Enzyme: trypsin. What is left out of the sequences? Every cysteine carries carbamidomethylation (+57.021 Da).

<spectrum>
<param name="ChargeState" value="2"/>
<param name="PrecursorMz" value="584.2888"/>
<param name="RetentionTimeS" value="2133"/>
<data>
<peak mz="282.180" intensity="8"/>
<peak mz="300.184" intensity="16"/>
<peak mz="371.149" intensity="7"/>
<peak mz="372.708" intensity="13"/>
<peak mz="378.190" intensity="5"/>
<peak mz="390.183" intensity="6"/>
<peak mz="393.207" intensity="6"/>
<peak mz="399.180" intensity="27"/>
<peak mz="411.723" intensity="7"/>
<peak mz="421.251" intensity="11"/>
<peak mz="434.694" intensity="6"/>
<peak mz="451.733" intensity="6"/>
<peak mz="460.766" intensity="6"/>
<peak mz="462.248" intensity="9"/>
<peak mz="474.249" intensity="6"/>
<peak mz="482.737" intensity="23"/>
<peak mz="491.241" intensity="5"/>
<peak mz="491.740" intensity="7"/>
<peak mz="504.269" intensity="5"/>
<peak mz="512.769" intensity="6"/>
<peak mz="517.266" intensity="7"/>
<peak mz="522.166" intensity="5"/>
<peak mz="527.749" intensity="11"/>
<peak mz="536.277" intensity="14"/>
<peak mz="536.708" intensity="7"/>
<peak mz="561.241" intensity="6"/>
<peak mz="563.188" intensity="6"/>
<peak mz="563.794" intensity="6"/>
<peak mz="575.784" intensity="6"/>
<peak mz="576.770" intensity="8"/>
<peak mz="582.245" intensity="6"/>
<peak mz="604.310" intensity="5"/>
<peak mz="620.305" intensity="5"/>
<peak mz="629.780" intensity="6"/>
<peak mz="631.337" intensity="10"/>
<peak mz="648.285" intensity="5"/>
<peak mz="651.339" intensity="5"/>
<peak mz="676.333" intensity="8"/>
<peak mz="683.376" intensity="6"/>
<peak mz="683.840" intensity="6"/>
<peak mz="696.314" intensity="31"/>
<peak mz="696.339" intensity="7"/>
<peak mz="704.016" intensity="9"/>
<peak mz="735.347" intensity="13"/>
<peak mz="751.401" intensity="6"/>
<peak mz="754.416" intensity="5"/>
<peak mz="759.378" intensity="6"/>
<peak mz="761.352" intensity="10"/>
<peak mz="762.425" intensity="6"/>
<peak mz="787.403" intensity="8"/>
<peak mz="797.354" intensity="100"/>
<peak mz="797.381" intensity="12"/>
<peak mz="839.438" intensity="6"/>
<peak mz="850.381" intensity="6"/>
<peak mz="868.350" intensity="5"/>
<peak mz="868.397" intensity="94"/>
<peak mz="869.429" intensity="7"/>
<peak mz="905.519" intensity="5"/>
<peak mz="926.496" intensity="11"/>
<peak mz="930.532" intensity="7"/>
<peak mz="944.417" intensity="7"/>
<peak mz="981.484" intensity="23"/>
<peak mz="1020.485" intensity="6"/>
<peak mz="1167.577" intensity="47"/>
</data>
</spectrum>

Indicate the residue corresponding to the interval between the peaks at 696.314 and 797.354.
Peak-to-peak difference 101.040; matches threonine (T), residue mass 101.048.

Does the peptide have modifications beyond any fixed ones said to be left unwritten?
No, there is none to report.

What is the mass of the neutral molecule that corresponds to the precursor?
Result 1166.563 Da; calc: (m/z − 1.00728) × 2.

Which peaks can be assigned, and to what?
421.251 is y3; 536.277 is y4; 696.314 is y5; 797.354 is y6; 399.180 is y6^2+; 868.397 is y7; 434.694 is y7^2+; 981.484 is y8; 491.241 is y8^2+; 850.381 is y7-H2O; 282.180 is b3-H2O; 1167.577 is prec

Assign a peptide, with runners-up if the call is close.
{"SVIATCDFVR": "99%"}

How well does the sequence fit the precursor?
The theoretical value, m/z 584.2950, yields a relative error of -10.6 ppm.